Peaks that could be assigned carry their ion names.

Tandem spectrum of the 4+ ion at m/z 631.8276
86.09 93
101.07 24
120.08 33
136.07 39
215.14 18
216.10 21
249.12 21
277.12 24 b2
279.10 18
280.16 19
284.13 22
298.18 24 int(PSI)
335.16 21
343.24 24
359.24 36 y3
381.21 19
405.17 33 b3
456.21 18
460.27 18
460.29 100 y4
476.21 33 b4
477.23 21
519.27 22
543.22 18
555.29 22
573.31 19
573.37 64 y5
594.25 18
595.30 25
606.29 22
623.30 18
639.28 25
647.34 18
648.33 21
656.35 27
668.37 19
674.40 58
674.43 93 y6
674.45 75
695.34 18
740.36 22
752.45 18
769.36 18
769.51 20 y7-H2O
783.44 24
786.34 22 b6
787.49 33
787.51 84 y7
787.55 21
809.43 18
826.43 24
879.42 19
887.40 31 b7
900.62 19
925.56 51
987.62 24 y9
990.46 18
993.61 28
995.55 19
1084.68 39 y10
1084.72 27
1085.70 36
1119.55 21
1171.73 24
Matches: {"FEQAFYTYDTSSPSILTLTAIR": 0.99}
Chemical formula: C116H174N26O37 | Calculated monoisotopic mass: 2523.2533 Da | Mass error: +11.1 ppm | Explained intensity: 33% | Bonds covered: 12 of 21 | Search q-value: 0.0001 | Observed mass: 2523.281 Da | Order taken from the database: F1-E2, F5-Y6, Y8-S12, S14-I15, A20-R22

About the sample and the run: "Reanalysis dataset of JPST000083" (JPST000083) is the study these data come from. Organism of origin: Homo sapiens. Digestion was done with trypsin. Instrument | TripleTOF 5600.